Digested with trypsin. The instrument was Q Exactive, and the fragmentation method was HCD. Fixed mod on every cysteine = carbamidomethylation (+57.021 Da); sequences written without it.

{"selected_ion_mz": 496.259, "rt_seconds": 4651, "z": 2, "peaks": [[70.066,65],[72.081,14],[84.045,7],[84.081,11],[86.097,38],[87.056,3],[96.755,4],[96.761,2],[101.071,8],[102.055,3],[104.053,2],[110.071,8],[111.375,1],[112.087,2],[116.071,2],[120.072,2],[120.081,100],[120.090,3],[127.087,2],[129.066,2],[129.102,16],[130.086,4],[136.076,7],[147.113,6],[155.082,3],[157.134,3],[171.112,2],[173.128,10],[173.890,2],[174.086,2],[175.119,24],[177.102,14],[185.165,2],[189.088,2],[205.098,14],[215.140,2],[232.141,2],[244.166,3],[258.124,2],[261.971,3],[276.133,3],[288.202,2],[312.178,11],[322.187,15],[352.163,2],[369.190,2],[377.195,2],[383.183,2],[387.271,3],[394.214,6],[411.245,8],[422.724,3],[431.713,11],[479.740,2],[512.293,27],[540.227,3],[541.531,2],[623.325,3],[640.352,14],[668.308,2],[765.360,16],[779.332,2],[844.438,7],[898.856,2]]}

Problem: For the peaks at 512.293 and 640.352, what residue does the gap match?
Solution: The difference is 128.059, which corresponds to glutamine (Q), residue mass 128.059.

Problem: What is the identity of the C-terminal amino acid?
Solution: Arginine [R].

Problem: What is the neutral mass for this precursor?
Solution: 990.503 Da, where the mass equals 2 times (m/z − 1.00728).

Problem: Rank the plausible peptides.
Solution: FGFQTVHR, 99%

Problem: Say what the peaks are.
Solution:
* 175.119 = y1
* 312.178 = y2
* 411.245 = y3
* 512.293 = y4
* 640.352 = y5
* 394.214 = y6++
* 844.438 = y7
* 422.724 = y7++
* 205.098 = b2
* 352.163 = b3
* 623.325 = y5-NH3
* 177.102 = a2
* 276.133 = internal FQ
* 72.081 = V immonium
* 84.045 = Q-NH3 immonium
* 101.071 = Q immonium
* 110.071 = H immonium
* 112.087 = R-NH3 immonium
* 120.081 = F immonium

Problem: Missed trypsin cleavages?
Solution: None were missed.

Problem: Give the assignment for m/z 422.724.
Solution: The m/z 422.724 peak is y7++, meaning the last 7 residues (GFQTVHR), charge 2+.

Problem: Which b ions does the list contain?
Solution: b2 and b3.